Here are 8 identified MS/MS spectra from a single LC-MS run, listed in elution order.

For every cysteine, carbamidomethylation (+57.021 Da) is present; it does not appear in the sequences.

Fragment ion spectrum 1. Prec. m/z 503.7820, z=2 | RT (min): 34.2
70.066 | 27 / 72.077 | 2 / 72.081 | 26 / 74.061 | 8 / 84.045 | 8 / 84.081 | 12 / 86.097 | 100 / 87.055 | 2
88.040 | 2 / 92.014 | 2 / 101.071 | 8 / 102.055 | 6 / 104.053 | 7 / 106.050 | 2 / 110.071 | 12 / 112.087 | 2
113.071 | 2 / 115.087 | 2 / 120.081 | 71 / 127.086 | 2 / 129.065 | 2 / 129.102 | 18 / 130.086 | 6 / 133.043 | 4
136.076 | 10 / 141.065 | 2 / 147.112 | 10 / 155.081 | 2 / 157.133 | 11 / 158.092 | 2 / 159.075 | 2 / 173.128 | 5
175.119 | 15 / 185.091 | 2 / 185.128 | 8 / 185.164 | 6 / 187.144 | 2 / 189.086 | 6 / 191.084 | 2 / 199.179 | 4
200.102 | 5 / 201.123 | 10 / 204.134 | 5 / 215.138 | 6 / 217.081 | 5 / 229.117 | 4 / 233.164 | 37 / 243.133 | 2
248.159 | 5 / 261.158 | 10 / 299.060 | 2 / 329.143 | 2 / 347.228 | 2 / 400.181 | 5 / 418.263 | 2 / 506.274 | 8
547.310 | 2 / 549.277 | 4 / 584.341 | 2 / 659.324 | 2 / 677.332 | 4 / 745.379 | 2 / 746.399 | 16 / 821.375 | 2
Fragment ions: {"y1 +K": 147.112, "y2 +T": 248.159, "y3 +V": 347.228, "y4 +A": 418.263, "y5 +E": 547.310, "y7 +AQ": 746.399, "b2 +FL": 261.158, "y1-H2O": 129.102, "y1-NH3": 130.086, "y4-NH3 2+": 201.123, "a2": 233.164, "LA-CO internal": 157.133, "LA internal": 185.128, "AQ internal": 200.102, "AQE internal": 329.143, "AQEA internal": 400.181, "immonium V": 72.081, "immonium T": 74.061, "immonium E-H2O": 84.045, "immonium K-NH3": 84.081, "immonium L/I": 86.097, "immonium Q": 101.071, "immonium E": 102.055, "immonium F": 120.081}
Suggested sequence: FLAQEAVTK
ID confidence: highly likely
Precursor mass error: -0.0 ppm
Explained intensity: 69%
Neutral mass: 1005.549 Da
Order not shown by the fragments: F1-L2, A3-Q4

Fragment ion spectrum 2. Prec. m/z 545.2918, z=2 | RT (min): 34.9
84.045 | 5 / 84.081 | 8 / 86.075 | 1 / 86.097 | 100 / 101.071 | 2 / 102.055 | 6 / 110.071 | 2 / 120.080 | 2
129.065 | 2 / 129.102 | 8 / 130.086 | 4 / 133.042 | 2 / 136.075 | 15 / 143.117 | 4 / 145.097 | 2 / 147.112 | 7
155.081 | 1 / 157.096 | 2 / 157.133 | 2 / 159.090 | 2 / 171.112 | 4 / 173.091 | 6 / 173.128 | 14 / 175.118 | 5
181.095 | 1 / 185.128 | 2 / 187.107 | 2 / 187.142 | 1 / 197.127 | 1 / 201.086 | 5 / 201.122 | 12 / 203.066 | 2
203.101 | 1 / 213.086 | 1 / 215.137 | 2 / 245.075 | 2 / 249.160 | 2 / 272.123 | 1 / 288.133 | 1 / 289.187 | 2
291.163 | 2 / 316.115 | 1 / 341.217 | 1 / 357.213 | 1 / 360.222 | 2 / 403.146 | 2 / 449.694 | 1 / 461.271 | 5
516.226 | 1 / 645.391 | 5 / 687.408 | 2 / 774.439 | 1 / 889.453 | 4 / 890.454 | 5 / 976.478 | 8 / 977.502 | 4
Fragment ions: {"y1 +K": 147.112, "y3 +AA": 289.187, "y4 +A": 360.222, "y5 +T": 461.271, "y7 +AL": 645.391, "y8 +E": 774.439, "y9 +D": 889.453, "y10 +S": 976.478, "b2 +IS": 201.122, "b5 +DEA": 516.226, "y1-H2O": 129.102, "y1-NH3": 130.086, "a2": 173.128, "TA-CO internal": 145.097, "TA-H2O internal": 155.081, "AL-CO internal": 157.133, "TA internal": 173.091, "AL internal": 185.128, "LT-CO internal": 187.142, "LT-H2O internal": 197.127, "EA internal": 201.086, "SD internal": 203.066, "LT internal": 215.137, "DE internal": 245.075, "DEA internal": 316.115, "ALTA internal": 357.213, "SDEA internal": 403.146, "immonium E-H2O": 84.045, "immonium K-NH3": 84.081, "immonium L/I": 86.097, "immonium E": 102.055}
Suggested sequence: ISDEALTAAAK
ID confidence: almost certain
Precursor mass error: -2.1 ppm
Explained intensity: 77%
Neutral mass: 1088.569 Da
Order not shown by the fragments: none

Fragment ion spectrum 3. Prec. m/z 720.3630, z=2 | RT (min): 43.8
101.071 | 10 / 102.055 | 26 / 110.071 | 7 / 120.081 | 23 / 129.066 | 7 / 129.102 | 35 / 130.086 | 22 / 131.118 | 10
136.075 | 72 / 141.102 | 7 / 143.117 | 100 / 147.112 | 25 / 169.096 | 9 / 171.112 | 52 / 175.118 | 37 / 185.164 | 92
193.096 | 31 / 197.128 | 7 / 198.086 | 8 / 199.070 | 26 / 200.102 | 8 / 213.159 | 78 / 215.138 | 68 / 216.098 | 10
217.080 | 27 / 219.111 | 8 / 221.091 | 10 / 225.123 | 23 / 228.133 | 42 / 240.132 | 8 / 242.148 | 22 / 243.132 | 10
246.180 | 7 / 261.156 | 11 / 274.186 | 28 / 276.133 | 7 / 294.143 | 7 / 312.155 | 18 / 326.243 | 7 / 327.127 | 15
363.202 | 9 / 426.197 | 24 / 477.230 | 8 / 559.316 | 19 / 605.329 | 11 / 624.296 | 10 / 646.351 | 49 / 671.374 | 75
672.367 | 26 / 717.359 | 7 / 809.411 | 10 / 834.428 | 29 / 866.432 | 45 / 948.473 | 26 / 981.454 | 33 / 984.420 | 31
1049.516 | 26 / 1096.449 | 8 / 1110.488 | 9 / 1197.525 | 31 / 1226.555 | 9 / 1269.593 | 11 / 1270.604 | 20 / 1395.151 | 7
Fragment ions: {"y1 +K": 147.112, "y2 +V": 246.180, "y6": 671.374, "y7 +Y": 834.428, "y8 +N": 948.473, "y9 +T": 1049.516, "y11 +GY": 1269.593, "b2 +AV": 171.112, "b3 +G": 228.133, "y1-H2O": 129.102, "y1-NH3": 130.086, "a2": 143.117, "PDN internal": 327.127, "PDNV internal": 426.197, "immonium Y": 136.075}
Suggested sequence: AVGYTNYPDNVVK
ID confidence: almost certain
Precursor mass error: +1.5 ppm
Explained intensity: 36%
Neutral mass: 1438.711 Da
Order not shown by the fragments: A1-V2, P8-V11

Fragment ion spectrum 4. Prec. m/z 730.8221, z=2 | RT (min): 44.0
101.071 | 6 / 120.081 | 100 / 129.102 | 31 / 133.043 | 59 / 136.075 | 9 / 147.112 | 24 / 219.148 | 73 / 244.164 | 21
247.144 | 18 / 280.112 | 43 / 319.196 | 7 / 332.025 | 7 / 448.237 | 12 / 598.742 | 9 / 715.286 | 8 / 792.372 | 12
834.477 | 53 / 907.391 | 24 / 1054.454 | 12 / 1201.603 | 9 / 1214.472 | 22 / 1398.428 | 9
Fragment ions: {"y1 +K": 147.112, "y3 +AT": 319.196, "y4 +E": 448.237, "y7 +SQE": 792.372, "y8 +D": 907.391, "y9 +F": 1054.454, "y10 +C": 1214.472, "b2 +FV": 247.144, "y1-H2O": 129.102, "y10-H2O 2+": 598.742, "a2": 219.148, "immonium Q": 101.071, "immonium F": 120.081, "immonium C(cam)": 133.043}
Suggested sequence: FVCFDSQEEATK
ID confidence: almost certain
Precursor mass error: +0.5 ppm
Explained intensity: 72%
Neutral mass: 1459.630 Da
Order not shown by the fragments: F1-V2, S6-E8, A10-T11

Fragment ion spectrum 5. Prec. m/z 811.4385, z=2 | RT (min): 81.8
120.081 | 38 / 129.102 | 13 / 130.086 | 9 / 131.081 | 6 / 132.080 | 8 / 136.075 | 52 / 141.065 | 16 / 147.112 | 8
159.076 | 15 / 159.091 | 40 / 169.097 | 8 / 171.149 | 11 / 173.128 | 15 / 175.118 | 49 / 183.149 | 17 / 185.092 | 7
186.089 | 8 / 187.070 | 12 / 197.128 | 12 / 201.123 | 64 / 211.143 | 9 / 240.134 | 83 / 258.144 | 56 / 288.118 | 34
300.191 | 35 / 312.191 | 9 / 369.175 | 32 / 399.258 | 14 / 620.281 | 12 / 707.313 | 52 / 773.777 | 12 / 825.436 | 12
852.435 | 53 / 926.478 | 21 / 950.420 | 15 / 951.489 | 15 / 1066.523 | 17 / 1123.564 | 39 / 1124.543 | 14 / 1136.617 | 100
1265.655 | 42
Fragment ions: {"y1 +R": 175.118, "y7": 852.435, "y8 +V": 951.489, "y9 +D": 1066.523, "y10 +G": 1123.564, "b2 +TV": 201.123, "b3 +V": 300.191, "b4 +V": 399.258, "a2": 173.128, "GDVP internal": 369.175, "immonium F": 120.081, "immonium Y": 136.075}
Suggested sequence: TVVVVGDVPGFYVNR as its M+1 isotope
ID confidence: highly likely
Explained intensity: 39%
Neutral mass: 1620.862 Da (M+1 peak)
Order not shown by the fragments: T1-V2, P9-N14

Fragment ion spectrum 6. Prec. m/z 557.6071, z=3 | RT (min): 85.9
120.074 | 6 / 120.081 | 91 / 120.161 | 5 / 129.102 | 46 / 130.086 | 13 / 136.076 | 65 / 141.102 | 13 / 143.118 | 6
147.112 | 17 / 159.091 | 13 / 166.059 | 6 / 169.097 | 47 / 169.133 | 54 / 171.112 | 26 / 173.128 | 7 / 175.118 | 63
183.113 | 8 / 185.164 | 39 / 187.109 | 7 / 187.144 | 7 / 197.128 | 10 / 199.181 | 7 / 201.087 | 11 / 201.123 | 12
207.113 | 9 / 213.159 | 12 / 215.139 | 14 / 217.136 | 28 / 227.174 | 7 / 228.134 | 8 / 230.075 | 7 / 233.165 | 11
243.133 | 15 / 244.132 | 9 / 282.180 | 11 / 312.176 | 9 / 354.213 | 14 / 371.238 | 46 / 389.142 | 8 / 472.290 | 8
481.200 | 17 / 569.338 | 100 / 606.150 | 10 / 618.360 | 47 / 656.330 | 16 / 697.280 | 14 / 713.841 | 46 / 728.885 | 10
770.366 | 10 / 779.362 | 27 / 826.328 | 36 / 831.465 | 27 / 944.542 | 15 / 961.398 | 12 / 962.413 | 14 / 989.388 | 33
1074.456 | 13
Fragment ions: {"y1 +R": 175.118, "y3 +PV": 371.238, "y4 +T": 472.290, "y5 +P": 569.338, "y11 2+": 656.330, "y12 2+ +D": 713.841, "y13 2+ +M": 779.362, "b6": 697.280, "b7 +E": 826.328, "b8 +Y": 989.388, "y3-NH3": 354.213, "y4-NH3 2+": 228.134, "a2": 217.136, "a8": 961.398, "PV-CO internal": 169.133, "SI-CO internal": 173.128, "SI-H2O internal": 183.113, "PV internal": 197.128, "SI internal": 201.123, "immonium Y": 136.076}
Suggested sequence: LMDSIDEYIPTPVR with a sodium ion in place of a proton (+21.982 Da); the site is not settled
ID confidence: highly likely
Neutral mass: 1669.799 Da

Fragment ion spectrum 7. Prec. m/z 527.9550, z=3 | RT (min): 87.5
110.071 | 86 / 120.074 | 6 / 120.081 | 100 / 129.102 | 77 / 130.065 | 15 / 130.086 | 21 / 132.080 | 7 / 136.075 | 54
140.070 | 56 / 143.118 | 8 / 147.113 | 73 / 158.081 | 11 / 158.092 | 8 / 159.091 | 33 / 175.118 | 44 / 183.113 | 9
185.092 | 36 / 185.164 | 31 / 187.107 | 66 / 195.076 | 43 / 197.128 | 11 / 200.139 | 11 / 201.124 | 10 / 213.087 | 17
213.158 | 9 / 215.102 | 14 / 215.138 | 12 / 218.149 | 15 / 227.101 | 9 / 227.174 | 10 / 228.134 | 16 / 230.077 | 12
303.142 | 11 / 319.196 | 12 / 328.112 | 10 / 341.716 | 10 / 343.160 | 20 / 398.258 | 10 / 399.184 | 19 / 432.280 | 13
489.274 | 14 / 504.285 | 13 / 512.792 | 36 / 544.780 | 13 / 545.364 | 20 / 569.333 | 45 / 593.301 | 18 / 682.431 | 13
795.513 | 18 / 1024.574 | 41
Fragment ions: {"y1 +K": 147.113, "y2 +A": 218.149, "y3 +T": 319.196, "y4 +L": 432.280, "y5 +L": 545.364, "y6 +H": 682.431, "y6 2+": 341.716, "y7 +L": 795.513, "y7 2+": 398.258, "y9 +ND": 1024.574, "y9 2+": 512.792, "y10 2+ +I": 569.333, "y1-H2O": 129.102, "y1-NH3": 130.086, "y2-H2O": 200.139, "y2-NH3": 201.124, "y9-NH3 2+": 504.285, "b2-H2O": 213.087, "b3-H2O": 328.112, "IND internal": 343.160, "immonium H": 110.071}
Suggested sequence: ETDVINDLHLLTAK
ID confidence: almost certain
Precursor mass error: +1.4 ppm
Explained intensity: 45%
Neutral mass: 1580.843 Da
Order not shown by the fragments: E1-V4, N6-D7

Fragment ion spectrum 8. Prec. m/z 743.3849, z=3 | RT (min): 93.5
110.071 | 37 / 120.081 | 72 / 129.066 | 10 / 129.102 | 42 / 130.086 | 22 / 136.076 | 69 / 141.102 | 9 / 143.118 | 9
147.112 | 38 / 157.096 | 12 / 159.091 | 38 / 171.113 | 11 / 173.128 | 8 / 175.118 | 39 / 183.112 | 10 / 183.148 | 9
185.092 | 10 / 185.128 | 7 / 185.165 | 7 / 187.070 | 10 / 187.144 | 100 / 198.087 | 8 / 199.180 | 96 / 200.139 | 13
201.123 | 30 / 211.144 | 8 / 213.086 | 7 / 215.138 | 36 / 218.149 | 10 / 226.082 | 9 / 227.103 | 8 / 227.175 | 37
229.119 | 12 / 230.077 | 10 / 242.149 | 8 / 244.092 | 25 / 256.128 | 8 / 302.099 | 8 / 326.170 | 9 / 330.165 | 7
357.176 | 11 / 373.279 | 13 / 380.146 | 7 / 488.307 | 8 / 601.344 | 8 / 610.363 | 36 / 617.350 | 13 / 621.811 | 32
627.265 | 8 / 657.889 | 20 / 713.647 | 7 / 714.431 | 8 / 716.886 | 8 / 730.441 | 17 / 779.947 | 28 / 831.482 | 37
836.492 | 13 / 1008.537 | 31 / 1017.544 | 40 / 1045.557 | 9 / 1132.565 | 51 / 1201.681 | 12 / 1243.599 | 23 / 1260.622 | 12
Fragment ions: {"y1 +K": 147.112, "y3 +LL": 373.279, "y3 2+": 187.144, "y4 +D": 488.307, "y5 +E": 617.350, "y7 +TL": 831.482, "y9 +GE": 1017.544, "y10 +D": 1132.565, "y11 +Q": 1260.622, "b2 +VA": 171.113, "y1-H2O": 129.102, "y1-NH3": 130.086, "y11-NH3": 1243.599, "y11-H2O 2+": 621.811, "a2": 143.118, "DGE internal": 302.099, "IQD internal": 357.176, "immonium F": 120.081}
Suggested sequence: VAQFTAFSIQDGETLEDLLK as its M+3 isotope
ID confidence: almost certain
Explained intensity: 39%
Neutral mass: 2227.133 Da (M+3 peak)
Order not shown by the fragments: V1-A2, Q3-I9, G12-E13, T14-L15

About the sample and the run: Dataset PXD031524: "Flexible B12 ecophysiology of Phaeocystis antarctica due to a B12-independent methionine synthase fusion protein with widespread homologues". The biological source of the sample is Phaeocystis antarctica. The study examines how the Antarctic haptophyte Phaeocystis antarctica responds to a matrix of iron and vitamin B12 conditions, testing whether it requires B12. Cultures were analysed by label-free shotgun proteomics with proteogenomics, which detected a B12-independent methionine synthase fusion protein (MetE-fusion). Tryptic digests of culture proteins; trap and C18 reverse-phase nano-LC (140 min gradient) on a Q Exactive Orbitrap, data-dependent top-10 MS2, label-free. Peptides were generated by digestion with trypsin. Data were collected on Q Exactive.